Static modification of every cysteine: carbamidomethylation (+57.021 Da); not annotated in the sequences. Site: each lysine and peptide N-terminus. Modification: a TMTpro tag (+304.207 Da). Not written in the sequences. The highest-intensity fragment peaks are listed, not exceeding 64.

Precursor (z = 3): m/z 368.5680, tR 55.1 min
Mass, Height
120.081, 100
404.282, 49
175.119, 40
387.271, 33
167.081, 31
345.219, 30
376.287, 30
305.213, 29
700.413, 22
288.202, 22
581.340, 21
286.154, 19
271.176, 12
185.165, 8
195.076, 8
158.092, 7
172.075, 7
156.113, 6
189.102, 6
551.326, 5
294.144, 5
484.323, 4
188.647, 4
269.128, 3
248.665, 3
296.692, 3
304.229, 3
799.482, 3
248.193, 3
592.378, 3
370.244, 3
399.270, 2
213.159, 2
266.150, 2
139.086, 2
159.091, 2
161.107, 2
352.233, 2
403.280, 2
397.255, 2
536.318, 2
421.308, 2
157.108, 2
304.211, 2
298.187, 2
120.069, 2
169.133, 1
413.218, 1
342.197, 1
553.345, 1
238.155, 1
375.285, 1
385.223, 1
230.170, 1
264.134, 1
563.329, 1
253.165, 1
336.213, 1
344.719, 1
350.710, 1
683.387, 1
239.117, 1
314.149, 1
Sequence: VFS[-18.0106]PVIR (fairly confident, 90%)
Chemical formula: C47[13C]7H87N11[15N]2O11 | Theoretical neutral mass: 1102.6824 Da | Precursor error: -0.2 ppm | Explained intensity: 72% | Backbone bonds with an ion: 6 of 6 | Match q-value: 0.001 | Protein match: Protein capicua homolog (CIC, Q96RK0) | Residues: 1403-1409 | Precursor neutral mass: 1102.682 Da
What each peak is: 120.081 = F immonium, 139.086 = internal S[-18.0106]P-CO, 157.108 = y1-H2O+, 158.092 = y1-NH3+, 167.081 = internal S[-18.0106]P, 175.119 = y1+, 185.165 = internal VI-CO, 213.159 = internal VI, 266.150 = internal S[-18.0106]PV, 271.176 = y2-NH3+, 288.202 = y2+, 305.213 = whole tag, 314.149 = internal FS[-18.0106]P, 342.197 = y6-NH3++, 350.710 = y6++, 370.244 = y3-NH3+, 376.287 = a1+, 387.271 = y3+, 404.282 = b1+, 413.218 = internal FS[-18.0106]PV, 484.323 = y4+, 536.318 = y5-NH3+, 553.345 = y5+, 592.378 = a3+, 683.387 = y6-NH3+, 700.413 = y6+

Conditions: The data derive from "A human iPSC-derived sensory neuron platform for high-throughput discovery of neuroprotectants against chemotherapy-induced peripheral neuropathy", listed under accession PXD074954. The biological source of the sample is Homo sapiens. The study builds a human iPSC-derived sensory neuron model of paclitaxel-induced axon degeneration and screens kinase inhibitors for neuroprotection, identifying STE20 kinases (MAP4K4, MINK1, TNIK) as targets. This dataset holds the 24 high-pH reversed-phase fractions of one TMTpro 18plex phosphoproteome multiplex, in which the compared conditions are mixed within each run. Recorded for this sample: run type: fraction series; extract: Fe-NTA phosphopeptide enrichment; fraction: 7. Peptides were generated by digestion with trypsin. The spectra come from Orbitrap Ascend, and fragmentation was by HCD.